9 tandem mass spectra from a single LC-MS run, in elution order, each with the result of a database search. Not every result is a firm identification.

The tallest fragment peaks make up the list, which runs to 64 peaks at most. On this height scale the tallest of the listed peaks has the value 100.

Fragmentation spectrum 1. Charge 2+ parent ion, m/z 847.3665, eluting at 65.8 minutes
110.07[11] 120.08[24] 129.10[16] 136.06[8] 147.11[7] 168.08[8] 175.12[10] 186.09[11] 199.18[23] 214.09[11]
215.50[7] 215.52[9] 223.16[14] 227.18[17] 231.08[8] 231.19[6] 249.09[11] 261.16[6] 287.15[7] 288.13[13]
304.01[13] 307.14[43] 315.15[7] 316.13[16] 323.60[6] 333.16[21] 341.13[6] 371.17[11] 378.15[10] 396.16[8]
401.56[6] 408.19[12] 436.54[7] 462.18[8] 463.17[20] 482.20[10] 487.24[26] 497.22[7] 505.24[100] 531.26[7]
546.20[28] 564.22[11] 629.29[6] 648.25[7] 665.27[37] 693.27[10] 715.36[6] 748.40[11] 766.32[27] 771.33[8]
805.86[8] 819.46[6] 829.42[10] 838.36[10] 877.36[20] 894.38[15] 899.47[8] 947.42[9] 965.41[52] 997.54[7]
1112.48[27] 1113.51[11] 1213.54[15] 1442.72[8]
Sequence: QGFM[Oxidation]TFAQTC[Carbamidomethyl]PTC[Carbamidomethyl]K as its M+1 isotope, 99%
Modifications: oxidation on M4, carbamidomethylation on C10 and carbamidomethylation on C13
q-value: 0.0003
Order not shown by the fragments: Q1-G2
Labelled peaks: immonium F = 120.08, y1-H2O = 129.10, y1 = 147.11, b2-H2O = 168.08, b2 = 186.09, M[Oxidation]T-H2O internal = 231.08, M[Oxidation]T internal = 249.09, y2 = 307.14, b3-H2O = 315.15, b3-NH3 = 316.13, b3 = 333.16, FM[Oxidation]T-H2O internal = 378.15, FM[Oxidation]T internal = 396.16, y3 = 408.19, b4-H2O = 462.18, b4-NH3 = 463.17, y4-H2O = 487.24, y4 = 505.24, b5-NH3 = 564.22, y5-NH3 = 648.25, y5 = 665.27, y6 = 766.32, precursor-NH3++ = 838.36, y7-NH3 = 877.36, y7 = 894.38, y8-H2O = 947.42, y8 = 965.41, y9 = 1112.48, y10 = 1213.54

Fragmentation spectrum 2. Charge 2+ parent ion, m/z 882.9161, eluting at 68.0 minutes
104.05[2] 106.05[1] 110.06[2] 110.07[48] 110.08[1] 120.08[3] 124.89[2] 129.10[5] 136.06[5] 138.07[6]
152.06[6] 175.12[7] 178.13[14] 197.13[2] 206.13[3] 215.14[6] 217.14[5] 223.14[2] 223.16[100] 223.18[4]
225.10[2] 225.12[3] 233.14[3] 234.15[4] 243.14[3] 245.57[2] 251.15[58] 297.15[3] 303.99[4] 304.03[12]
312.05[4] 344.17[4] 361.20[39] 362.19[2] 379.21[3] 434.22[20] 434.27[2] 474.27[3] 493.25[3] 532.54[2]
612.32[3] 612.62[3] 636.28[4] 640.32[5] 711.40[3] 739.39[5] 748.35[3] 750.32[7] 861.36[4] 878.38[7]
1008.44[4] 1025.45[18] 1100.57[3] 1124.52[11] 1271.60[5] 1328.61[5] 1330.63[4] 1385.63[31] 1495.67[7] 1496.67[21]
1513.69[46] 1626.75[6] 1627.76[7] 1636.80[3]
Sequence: HIQGGFVFQNSDC[Carbamidomethyl]VR as its M+1 isotope, 99%
Modifications: carbamidomethylation on C13
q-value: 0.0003
Order not shown by the fragments: H1-I2, S11-D12, C13-V14
Labelled peaks: immonium H = 110.07, immonium F = 120.08, y1 = 175.12, a2 = 223.16, b2-H2O = 233.14, b2 = 251.15, b3-H2O = 361.20, b3 = 379.21, y3 = 434.22, b5 = 493.25, y5 = 636.28, b6 = 640.32, b7 = 739.39, y6 = 750.32, y7-NH3 = 861.36, y7 = 878.38, y8 = 1025.45, y9 = 1124.52, y10 = 1271.60, y11 = 1328.61, b12 = 1330.63, y12 = 1385.63, y13-H2O = 1495.67, y13-NH3 = 1496.67, y13 = 1513.69

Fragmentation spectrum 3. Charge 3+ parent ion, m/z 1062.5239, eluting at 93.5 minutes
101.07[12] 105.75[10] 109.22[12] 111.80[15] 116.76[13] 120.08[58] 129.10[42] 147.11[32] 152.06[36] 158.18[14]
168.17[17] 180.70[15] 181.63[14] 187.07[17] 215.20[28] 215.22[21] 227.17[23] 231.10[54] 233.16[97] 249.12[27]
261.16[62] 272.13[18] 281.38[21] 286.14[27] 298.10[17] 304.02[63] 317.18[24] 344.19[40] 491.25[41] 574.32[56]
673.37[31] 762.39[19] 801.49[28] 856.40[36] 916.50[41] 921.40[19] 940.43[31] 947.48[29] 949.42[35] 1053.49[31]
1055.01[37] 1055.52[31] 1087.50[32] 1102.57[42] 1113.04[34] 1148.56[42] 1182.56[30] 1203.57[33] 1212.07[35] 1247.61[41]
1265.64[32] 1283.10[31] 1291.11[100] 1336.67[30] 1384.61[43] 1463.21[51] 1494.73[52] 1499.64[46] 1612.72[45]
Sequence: LFTELSAQADSQ[Deamidated]GDKVSAAYADDKVGELQK, 80%; or LFTELSAQADSQGDKVSAAYADDKVGELQK as its M+1 isotope, 15%
Labelled peaks (best match): immonium Q = 101.07, immonium F = 120.08, y1-H2O = 129.10, y1 = 147.11, AD internal = 187.07, TE internal = 231.10, a2 = 233.16, FT internal = 249.12, b2 = 261.16, VGE internal = 286.14, b3-H2O = 344.19, b4 = 491.25, y5 = 574.32, y6 = 673.37, b7 = 762.39, y7 = 801.49, y8 = 916.50, y18++ = 947.48, y20++ = 1055.52, y10 = 1102.57, y21++ = 1113.04, y22++ = 1148.56, y23-H2O++ = 1203.57, y11-H2O = 1247.61, y11 = 1265.64, y25-NH3++ = 1283.10, y12 = 1336.67, y28++ = 1463.21, y14 = 1494.73

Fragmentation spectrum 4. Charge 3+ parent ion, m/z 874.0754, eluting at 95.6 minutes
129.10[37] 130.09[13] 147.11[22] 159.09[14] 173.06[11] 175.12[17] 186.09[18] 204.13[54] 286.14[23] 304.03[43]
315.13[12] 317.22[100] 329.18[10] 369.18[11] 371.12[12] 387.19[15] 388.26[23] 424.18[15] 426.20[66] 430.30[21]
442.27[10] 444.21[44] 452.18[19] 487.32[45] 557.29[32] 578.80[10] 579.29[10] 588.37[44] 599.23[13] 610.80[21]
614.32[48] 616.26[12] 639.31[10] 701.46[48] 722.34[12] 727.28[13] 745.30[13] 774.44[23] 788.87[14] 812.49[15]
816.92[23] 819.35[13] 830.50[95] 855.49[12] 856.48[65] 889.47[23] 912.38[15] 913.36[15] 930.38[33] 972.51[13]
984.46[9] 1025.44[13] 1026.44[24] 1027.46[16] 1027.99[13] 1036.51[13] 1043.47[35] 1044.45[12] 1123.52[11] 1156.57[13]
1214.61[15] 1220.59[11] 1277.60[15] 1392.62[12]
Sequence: QGDSVEEGQIIADGPSM[Oxidation]DSGELALGK as its M+1 isotope, 99%
Modifications: oxidation on M17
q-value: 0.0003
Order not shown by the fragments: Q1-G2, D3-E6, G8-Q9, I11-A12, S19-L22
Labelled peaks: y1-H2O = 129.10, y1-NH3 = 130.09, y1 = 147.11, b2 = 186.09, y2 = 204.13, EGQ internal = 315.13, y3 = 317.22, b4-NH3 = 371.12, SGEL internal = 387.19, y4 = 388.26, y12-CH4SO++ = 578.80, b6-NH3 = 599.23, y12++ = 610.80, b6 = 616.26, y13++ = 639.31, b7-H2O = 727.28, b7 = 745.30, y8 = 774.44, y16++ = 788.87, y9 = 889.47, b9-H2O = 912.38, b9-NH3 = 913.36, b9 = 930.38, y10-CH4SO = 972.51, b10-H2O = 1025.44, b10-NH3 = 1026.44, y10 = 1036.51, b10 = 1043.47, y11 = 1123.52, y12 = 1220.59, y13 = 1277.60, y14 = 1392.62

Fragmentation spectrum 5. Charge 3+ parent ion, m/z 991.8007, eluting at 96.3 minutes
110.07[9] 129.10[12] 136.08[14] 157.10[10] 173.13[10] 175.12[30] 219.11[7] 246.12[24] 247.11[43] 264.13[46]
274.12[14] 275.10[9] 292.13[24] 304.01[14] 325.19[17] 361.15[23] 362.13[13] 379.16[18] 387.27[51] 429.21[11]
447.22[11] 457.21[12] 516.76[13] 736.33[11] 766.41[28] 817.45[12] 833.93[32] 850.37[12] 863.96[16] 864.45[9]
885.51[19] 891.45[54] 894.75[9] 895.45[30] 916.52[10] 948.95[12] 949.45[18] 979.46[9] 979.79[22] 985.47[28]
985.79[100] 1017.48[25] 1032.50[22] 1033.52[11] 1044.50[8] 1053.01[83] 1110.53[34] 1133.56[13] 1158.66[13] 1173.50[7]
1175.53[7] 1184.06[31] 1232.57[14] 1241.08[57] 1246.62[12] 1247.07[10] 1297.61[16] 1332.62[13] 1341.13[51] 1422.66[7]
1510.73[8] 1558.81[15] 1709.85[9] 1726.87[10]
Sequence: QYSINFDAHDDRYTLTHEYTDVLR as its M+1 isotope, 99%
Modifications: none
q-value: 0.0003
Order not shown by the fragments: Y13-T14, Y19-D21, V22-L23
Labelled peaks: immonium H = 110.07, immonium Y = 136.08, y1 = 175.12, a2 = 264.13, b2-H2O = 274.12, b2-NH3 = 275.10, b2 = 292.13, b3-H2O = 361.15, b3-NH3 = 362.13, b3 = 379.16, y3 = 387.27, y8++ = 516.76, b6-NH3 = 736.33, y6 = 766.41, y13++ = 833.93, b7-H2O = 850.37, y14++ = 891.45, y7 = 895.45, y15++ = 948.95, y15++ 13C = 949.45, precursor-H2O+++ = 985.47, precursor-NH3+++ = 985.79, y16++ = 1017.48, y8 = 1032.50, y17-NH3++ = 1044.50, y17++ = 1053.01, y18++ = 1110.53, y9 = 1133.56, b10-H2O = 1173.50, y19-NH3++ = 1175.53, y19++ = 1184.06, y20-NH3++ = 1232.57, y20++ = 1241.08, y10 = 1246.62, y21++ = 1297.61, y22-NH3++ = 1332.62, y22++ = 1341.13, y23++ = 1422.66, y12 = 1510.73

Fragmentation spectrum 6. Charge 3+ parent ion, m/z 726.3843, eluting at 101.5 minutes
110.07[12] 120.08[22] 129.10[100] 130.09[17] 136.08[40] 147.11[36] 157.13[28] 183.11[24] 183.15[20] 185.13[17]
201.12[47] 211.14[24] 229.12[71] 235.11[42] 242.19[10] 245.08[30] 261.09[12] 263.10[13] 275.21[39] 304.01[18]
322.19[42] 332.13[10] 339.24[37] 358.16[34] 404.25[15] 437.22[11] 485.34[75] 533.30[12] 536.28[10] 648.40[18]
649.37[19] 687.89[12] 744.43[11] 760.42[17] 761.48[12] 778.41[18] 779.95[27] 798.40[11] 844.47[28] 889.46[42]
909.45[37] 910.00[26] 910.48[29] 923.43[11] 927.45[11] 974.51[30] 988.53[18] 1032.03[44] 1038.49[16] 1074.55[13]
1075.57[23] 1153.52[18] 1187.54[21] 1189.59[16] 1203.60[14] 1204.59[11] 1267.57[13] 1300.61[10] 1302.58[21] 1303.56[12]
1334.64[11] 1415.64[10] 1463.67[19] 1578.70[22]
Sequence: IDEMEALIRNDDIYPLKK as its M+1 isotope, 99%
Modifications: none
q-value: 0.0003
Order not shown by the fragments: I8-R9, N10-D11, P15-L16
Labelled peaks: y1-H2O = 129.10, y1-NH3 = 130.09, immonium Y = 136.08, y1 = 147.11, a2 = 201.12, b2 = 229.12, y2 = 275.21, MEA internal = 332.13, PLK internal = 339.24, b3 = 358.16, y4 = 485.34, b9++ = 536.28, y5 = 648.40, y11++ = 687.89, y12++ = 744.43, y6 = 761.48, y13++ = 779.95, y14++ = 844.47, y15++ = 910.00, y16++ = 974.51, y17++ = 1032.03, b11 = 1300.61, b12 = 1415.64

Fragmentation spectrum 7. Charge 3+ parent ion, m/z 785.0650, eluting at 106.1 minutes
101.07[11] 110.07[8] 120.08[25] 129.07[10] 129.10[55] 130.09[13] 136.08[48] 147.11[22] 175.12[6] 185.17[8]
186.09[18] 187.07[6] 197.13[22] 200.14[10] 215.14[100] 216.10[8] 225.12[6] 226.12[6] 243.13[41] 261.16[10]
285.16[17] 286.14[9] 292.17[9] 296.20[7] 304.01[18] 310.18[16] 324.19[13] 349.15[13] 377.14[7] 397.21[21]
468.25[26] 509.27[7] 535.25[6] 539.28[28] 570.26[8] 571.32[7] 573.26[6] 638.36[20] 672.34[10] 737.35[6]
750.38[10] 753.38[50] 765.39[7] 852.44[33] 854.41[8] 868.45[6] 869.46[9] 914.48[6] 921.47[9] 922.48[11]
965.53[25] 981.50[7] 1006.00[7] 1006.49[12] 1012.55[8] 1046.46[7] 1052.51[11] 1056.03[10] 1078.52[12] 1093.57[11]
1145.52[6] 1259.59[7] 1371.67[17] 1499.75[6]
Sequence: EIVGQYYKDYQLVDVAASYK as its M+1 isotope, 99%
Modifications: none
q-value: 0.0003
Order not shown by the fragments: E1-I2, G4-Y7, D9-Y10
Labelled peaks: immonium Q = 101.07, y1-H2O = 129.10, y1-NH3 = 130.09, immonium Y = 136.08, y1 = 147.11, GQ internal = 186.09, a2 = 215.14, b2-H2O = 225.12, b2 = 243.13, VGQ internal = 285.16, DVA internal = 286.14, y2-H2O = 292.17, y2 = 310.18, b3-H2O = 324.19, GQY internal = 349.15, y3 = 397.21, y4 = 468.25, b5-H2O = 509.27, KDYQ internal = 535.25, y5 = 539.28, YYKD internal = 570.26, y6 = 638.36, b6-H2O = 672.34, y13++ = 750.38, y7 = 753.38, y8 = 852.44, y9 = 965.53, b8 = 981.50, y17++ = 1006.00, y17++ 13C = 1006.49, b9-H2O = 1078.52, b10 = 1259.59, y12 = 1371.67, y13 = 1499.75

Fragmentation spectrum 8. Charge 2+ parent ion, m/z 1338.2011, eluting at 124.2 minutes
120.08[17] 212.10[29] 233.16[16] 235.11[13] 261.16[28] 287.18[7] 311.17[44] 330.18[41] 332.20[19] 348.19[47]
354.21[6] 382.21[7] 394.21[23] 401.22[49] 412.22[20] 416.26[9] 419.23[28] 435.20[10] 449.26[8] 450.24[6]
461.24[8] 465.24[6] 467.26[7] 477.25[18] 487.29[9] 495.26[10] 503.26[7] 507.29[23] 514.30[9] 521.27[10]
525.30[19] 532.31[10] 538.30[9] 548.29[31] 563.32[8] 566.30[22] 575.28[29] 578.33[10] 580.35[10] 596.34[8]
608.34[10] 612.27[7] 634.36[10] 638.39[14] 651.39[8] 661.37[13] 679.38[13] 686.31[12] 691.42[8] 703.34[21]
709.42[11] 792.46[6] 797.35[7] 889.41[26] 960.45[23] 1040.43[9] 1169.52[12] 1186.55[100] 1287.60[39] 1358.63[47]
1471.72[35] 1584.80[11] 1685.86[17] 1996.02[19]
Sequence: FLSFLAPNVTIIATPEAWQNAQDK as its M+1 isotope, 99%
Modifications: none
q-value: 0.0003
Order not shown by the fragments: F1-L2, P7-V9, P15-E16, A21-K24
Labelled peaks: immonium F = 120.08, PN internal = 212.10, a2 = 233.16, SF internal = 235.11, b2 = 261.16, PNV internal = 311.17, b3-H2O = 330.18, FLA internal = 332.20, b3 = 348.19, PNVT internal = 412.22, SFLA internal = 419.23, y4 = 461.24, a4 = 467.26, b4-H2O = 477.25, b4 = 495.26, PNVTI internal = 525.30, y5 = 575.28, a5 = 580.35, b5 = 608.34, PEAWQ internal = 612.27, PNVTII internal = 638.39, a6 = 651.39, b6-H2O = 661.37, b6 = 679.38, y6-NH3 = 686.31, y6 = 703.34, y7 = 889.41, y8 = 960.45, y10-NH3 = 1169.52, y10 = 1186.55, y11 = 1287.60, y12 = 1358.63, y13 = 1471.72, y14 = 1584.80, y15 = 1685.86, y18 = 1996.02

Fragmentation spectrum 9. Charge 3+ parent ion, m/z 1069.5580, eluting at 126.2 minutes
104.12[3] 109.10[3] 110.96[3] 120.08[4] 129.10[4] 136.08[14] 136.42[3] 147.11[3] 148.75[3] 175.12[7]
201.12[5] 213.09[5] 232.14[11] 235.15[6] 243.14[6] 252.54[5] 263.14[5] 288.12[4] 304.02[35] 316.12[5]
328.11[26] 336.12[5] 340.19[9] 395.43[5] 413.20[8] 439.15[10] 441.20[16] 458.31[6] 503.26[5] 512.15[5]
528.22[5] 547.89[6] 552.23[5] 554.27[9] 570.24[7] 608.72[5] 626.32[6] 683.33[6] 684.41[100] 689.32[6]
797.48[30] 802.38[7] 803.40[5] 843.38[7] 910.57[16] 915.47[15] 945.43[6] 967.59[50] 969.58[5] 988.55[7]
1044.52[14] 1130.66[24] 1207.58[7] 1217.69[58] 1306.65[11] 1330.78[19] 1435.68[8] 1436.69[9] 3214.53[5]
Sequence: GKSEESALLEYVEPDDLISYGLIPELIGR as its M+1 isotope, 99%
Modifications: none
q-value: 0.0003
Order not shown by the fragments: G1-A7, P14-L17, P24-E25
Labelled peaks: immonium Y = 136.08, y1 = 175.12, IS internal = 201.12, PD internal = 213.09, y2 = 232.14, YV-CO internal = 235.15, LE internal = 243.14, YV internal = 263.14, ESA internal = 288.12, PDD internal = 328.11, IPE internal = 340.19, VEPD internal = 441.20, y4 = 458.31, y6 = 684.41, b7 = 689.32, y7 = 797.48, b8 = 802.38, y8 = 910.57, b9 = 915.47, y9 = 967.59, b10 = 1044.52, y10 = 1130.66, b11 = 1207.58, y11 = 1217.69, b12 = 1306.65, y12 = 1330.78, b13 = 1435.68, b13 13C = 1436.69

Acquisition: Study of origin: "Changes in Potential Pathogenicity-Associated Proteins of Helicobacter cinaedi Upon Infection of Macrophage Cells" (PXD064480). The sample derives from Helicobacter cinaedi CCUG 18818 = ATCC BAA-847. Bacterial cells lysed in SDS/urea, reduced with DTT, alkylated with iodoacetamide, trypsin digested, StageTip desalted; nanoLC on 50 cm C18 column, Q Exactive HF-X DDA top-15 HCD; Mascot and X! Tandem search. The sample: strain: ATCC BAA-847. For digestion, trypsin was used.